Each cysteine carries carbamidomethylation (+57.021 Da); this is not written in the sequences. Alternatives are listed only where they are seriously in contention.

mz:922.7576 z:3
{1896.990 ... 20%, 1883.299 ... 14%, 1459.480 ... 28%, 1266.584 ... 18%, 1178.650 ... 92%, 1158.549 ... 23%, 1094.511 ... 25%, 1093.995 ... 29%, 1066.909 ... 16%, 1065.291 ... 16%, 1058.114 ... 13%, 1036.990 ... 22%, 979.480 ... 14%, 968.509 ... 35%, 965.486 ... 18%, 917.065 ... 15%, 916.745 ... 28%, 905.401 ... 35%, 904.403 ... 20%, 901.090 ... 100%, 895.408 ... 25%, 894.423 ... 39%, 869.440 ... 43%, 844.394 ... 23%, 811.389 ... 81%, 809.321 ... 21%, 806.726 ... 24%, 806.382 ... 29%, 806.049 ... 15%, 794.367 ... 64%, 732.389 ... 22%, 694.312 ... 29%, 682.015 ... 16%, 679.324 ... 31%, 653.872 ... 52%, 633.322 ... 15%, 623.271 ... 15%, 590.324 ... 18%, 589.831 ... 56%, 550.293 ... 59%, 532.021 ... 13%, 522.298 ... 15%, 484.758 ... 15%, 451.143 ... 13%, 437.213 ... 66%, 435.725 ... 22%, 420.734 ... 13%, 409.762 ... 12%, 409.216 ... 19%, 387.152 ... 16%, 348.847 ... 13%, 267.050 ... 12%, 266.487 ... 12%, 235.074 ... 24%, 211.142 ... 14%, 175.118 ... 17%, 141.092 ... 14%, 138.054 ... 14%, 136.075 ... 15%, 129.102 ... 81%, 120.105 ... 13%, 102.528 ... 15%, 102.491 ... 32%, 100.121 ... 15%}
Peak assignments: 136.075 imm. Y; 175.118 y1; 235.074 b2; 387.152 b4-CH4SO; 451.143 b4; 484.758 y8++; 589.831 y10++; 633.322 y5; 653.872 y11++; 732.389 y6; 806.382 y20+++; 869.440 y7; 916.745 parent-H2O+++; 917.065 parent-NH3+++; 968.509 y8; 979.480 y16++; 1036.990 y17++; 1094.511 y18++; 1158.549 y19++; 1178.650 y10; 1266.584 y21++
Peptide call: SM[+15.9949]DTKDDEN[+0.9840]EYDKPIVHVESIER
Posterior probability: 80%
Runners-up: none in contention

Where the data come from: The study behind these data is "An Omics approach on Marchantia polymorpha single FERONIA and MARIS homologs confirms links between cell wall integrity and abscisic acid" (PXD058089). The sample under study is from Marchantia polymorpha. Sample conditions: run type: fraction series; material: thallus with rhizoids; pooled conditions: Tak-1, Tak-2, Mpfer-1, Mpmri-1; extract: strong cation exchange fractionation; fraction: SCX fraction 7. Digestion was done with trypsin. Note that the data were acquired on Q Exactive Plus with HCD fragmentation.